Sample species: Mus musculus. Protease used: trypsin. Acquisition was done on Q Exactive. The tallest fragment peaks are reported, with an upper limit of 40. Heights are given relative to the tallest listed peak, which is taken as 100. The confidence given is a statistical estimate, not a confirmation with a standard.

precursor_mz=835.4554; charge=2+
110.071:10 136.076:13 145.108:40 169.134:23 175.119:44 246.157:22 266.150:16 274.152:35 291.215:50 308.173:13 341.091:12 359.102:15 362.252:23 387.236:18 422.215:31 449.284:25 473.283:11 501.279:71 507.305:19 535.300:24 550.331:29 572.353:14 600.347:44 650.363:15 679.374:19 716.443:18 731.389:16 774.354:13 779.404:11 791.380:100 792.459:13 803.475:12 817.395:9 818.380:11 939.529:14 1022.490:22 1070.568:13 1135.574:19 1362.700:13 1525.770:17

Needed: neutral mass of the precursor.
Applying (m/z − 1.00728) × 2 yields 1668.896 Da.

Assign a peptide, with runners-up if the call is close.
- (+144.10)-ELNVMFIETSAK(+144.10)	0.99

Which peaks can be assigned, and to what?
- b3, 501.279
- y1, 291.215
- b4, 600.347
- intact tag, 145.108
- b1, 274.152
- y4, 550.331
- y3, 449.284
- y2, 362.252
- a1, 246.157
- y5, 679.374
- b2, 387.236
- b5, 731.389
- a4, 572.353
- y7, 939.529
- y8, 1070.568
- y6, 792.459
- a3, 473.283

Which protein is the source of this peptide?
Ras-related protein Rab-6A (Rab6a, P35279), residues 147 to 158.

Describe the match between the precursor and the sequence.
Calc. m/z 835.4573, error -2.3 ppm.